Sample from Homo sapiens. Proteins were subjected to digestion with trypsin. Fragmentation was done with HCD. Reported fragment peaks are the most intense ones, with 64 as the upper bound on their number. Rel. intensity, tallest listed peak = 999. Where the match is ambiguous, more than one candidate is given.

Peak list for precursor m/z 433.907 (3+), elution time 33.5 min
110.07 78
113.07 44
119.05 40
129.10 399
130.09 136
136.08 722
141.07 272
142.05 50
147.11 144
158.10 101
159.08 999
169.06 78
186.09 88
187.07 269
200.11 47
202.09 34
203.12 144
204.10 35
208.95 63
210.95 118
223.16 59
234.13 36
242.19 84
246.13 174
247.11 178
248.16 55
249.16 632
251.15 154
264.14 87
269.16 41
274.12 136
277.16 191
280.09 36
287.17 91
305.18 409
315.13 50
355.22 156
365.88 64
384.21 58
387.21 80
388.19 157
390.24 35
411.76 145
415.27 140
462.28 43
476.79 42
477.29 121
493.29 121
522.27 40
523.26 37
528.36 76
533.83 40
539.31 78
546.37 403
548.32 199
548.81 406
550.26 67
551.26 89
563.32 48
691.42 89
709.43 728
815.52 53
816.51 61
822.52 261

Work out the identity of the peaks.
y1-H2O	129.10
y1-NH3	130.09
Y immonium	136.08
y1	147.11
a2	159.08
b2-H2O	169.06
b2	187.07
AQ internal	200.11
LK internal	242.19
y2	248.16
YL-CO internal	249.16
YL internal	277.16
y3-H2O	287.17
y3	305.18
b3	315.13
y6++	355.22
LYL internal	390.24
y7++	411.76
y4-H2O	415.27
YLKG internal	462.28
y8++	493.29
y5-H2O	528.36
y5	546.37
y9-H2O++	548.32
y9-NH3++	548.81
y6-H2O	691.42
y6	709.43
y7	822.52

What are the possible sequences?
1) DAQYLYLKGTK (confidence 99%)

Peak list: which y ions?
y1, y2, y3, y5, y6, y7 and y8.

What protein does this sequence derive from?
tRNA wybutosine-synthesizing protein 5 (TYW5, A2RUC4), residues 184 to 194.

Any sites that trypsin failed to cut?
The peptide has 1, after K8.

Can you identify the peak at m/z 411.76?
The identity of the m/z 411.76 peak is y7++: the last 7 residues (LYLKGTK), charge 2+.